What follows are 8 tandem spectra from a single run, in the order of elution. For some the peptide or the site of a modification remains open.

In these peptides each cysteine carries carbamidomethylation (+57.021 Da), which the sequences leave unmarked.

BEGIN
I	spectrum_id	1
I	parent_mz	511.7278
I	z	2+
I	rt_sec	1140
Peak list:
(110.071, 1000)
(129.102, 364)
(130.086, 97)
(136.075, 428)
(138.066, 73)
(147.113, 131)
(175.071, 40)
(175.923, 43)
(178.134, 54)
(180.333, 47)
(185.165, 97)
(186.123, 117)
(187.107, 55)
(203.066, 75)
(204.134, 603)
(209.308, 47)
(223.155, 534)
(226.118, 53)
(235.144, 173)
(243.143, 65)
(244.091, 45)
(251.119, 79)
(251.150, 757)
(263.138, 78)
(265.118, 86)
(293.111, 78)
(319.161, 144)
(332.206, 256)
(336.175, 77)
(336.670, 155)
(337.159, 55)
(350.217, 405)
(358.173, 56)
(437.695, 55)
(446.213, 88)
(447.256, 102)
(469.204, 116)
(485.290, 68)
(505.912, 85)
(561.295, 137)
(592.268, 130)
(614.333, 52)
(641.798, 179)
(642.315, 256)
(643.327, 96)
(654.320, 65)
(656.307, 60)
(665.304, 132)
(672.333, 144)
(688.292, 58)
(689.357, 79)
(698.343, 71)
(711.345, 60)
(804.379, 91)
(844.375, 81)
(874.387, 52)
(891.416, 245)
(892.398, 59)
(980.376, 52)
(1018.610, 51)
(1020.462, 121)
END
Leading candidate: HLCTFCGK
Estimated confidence: 0.40
What each peak is:
y1 147.113
y2 204.134
b2 251.150
y1-H2O 129.102
y1-NH3 130.086
y2-H2O 186.123
y2-NH3 187.107
a2 223.155
H immonium 110.071
Further peaks fit a co-eluting peptide: HLVYESDQNKDGK/3 at m/z 511.58, with y3 319.161, b3 350.217, y4 447.256, y6 689.357, y8 891.416, y9 1020.462

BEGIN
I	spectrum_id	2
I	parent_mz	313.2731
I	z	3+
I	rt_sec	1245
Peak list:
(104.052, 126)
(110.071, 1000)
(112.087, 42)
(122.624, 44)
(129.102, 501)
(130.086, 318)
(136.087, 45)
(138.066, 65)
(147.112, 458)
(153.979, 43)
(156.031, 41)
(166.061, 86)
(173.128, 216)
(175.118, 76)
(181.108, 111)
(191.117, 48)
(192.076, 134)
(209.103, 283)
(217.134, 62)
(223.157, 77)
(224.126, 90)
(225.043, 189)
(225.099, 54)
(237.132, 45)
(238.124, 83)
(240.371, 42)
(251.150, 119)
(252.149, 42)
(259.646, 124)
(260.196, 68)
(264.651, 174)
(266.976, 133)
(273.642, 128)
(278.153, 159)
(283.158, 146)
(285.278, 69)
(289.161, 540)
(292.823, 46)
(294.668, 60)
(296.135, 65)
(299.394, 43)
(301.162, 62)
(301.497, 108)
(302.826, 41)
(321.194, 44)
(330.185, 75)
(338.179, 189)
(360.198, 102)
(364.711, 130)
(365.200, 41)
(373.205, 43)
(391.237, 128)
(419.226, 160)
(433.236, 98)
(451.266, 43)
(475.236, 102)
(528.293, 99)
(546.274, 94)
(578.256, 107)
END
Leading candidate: unknown

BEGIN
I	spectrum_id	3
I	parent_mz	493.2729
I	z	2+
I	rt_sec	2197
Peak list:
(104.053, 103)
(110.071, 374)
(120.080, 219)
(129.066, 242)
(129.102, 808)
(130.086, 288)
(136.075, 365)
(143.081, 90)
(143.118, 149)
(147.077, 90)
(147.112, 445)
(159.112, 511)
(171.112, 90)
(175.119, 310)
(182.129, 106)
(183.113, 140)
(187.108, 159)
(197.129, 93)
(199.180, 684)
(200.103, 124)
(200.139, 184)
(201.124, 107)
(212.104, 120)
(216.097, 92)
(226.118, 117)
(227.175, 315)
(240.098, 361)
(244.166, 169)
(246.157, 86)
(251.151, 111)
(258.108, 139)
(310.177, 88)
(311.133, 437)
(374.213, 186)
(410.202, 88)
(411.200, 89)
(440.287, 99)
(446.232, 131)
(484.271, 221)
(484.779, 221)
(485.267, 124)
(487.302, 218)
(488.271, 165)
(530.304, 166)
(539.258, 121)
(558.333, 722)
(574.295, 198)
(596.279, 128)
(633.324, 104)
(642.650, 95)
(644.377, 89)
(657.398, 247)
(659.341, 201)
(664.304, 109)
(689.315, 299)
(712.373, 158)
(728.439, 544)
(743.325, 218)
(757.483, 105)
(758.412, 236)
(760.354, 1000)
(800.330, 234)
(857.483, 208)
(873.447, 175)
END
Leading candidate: unassigned

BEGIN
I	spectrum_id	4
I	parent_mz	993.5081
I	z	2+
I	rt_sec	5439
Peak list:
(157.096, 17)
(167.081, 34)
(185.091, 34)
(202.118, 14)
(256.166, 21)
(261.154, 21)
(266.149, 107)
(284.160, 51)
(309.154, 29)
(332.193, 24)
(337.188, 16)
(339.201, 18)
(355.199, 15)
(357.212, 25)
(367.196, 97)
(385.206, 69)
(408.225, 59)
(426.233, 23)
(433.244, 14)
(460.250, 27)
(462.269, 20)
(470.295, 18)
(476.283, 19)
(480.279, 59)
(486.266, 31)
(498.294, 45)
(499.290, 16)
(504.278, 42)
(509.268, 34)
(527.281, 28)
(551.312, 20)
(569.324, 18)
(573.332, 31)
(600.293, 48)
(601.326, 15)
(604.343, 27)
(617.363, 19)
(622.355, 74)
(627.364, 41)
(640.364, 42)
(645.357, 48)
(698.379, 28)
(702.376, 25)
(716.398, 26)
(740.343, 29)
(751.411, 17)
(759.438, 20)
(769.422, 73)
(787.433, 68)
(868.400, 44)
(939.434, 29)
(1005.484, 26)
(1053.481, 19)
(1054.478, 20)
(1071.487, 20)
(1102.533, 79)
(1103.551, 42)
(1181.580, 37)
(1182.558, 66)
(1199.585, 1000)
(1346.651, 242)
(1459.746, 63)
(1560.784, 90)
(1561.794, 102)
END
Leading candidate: unknown

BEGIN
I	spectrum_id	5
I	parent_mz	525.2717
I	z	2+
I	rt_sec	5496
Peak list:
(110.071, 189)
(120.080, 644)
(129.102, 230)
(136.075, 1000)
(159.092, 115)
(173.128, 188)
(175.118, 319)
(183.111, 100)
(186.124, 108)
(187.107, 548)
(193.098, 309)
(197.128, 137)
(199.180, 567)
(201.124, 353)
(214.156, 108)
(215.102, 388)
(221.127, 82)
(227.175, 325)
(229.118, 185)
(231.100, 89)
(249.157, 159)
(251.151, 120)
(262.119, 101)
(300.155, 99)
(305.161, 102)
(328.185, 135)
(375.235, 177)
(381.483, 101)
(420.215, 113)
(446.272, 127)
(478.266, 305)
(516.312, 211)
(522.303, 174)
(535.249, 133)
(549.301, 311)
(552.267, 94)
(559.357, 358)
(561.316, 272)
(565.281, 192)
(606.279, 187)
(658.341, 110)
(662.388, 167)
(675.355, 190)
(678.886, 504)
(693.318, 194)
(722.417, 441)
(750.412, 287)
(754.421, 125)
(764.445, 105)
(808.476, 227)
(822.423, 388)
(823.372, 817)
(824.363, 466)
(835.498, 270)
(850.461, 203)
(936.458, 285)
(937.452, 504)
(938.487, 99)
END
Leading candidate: unknown

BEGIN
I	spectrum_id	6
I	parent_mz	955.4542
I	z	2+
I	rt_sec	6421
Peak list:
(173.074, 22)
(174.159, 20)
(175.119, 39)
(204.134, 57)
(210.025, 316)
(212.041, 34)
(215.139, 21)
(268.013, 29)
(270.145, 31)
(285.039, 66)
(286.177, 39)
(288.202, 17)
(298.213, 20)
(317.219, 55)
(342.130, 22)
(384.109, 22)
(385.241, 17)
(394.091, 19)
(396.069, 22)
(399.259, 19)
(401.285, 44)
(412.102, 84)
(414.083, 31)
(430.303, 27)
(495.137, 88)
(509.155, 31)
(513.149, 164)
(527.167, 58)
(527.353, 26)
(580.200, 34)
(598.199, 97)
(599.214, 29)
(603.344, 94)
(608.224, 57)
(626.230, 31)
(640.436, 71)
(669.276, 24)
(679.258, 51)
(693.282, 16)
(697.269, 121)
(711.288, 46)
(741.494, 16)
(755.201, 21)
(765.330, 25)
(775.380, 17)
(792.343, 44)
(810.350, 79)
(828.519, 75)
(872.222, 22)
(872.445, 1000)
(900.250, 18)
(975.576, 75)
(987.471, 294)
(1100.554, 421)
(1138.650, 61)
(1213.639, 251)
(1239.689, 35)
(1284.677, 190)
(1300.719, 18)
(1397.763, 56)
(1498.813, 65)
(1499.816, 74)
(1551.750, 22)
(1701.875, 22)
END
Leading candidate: no reliable match

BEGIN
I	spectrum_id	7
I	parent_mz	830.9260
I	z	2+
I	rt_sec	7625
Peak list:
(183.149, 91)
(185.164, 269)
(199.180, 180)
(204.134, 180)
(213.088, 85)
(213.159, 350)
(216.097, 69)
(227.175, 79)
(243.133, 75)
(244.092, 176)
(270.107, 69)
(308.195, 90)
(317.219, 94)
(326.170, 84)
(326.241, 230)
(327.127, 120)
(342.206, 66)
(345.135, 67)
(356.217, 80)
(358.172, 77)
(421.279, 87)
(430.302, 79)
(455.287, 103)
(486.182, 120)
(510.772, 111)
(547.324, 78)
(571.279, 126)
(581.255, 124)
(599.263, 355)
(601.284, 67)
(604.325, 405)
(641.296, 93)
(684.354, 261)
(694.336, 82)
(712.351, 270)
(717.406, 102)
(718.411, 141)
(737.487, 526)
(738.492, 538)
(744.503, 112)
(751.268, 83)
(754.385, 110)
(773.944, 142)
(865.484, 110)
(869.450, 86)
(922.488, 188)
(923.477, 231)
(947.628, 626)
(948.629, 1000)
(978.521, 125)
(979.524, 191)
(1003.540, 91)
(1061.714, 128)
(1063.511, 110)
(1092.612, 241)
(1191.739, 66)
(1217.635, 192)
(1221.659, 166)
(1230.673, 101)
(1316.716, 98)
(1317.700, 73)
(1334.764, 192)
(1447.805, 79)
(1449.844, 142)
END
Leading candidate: NETVDVEDIVTWLK
Estimated confidence: 0.55
What each peak is:
y4 547.324
y8 1003.540
y10 1217.635
y11 1316.716
b2 244.092
b3 345.135
b3-H2O 327.127
a2 216.097

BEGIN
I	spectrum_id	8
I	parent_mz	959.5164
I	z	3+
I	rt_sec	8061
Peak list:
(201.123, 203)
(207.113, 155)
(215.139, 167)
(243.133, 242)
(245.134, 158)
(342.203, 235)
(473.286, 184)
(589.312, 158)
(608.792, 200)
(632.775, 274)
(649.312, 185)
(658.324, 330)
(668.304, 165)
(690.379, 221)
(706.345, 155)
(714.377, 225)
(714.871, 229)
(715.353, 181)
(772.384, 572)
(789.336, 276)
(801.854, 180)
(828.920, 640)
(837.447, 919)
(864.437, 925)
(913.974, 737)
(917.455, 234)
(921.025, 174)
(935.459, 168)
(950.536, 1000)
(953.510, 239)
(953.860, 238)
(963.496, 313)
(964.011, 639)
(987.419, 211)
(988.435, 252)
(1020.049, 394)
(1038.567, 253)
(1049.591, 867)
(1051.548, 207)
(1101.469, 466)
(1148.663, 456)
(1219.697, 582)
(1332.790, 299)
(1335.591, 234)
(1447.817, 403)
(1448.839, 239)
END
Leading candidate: unidentified

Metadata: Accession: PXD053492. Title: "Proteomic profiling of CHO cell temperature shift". The biological material was derived from Cricetulus griseus. Sample details: strain: CHO-K1 (monoclonal antibody producing); material: cells; medium: SFM-II; treatment: temperature shift to 31 °C. Digestion protease: trypsin. MS/MS on Orbitrap Eclipse, fragmentation by HCD.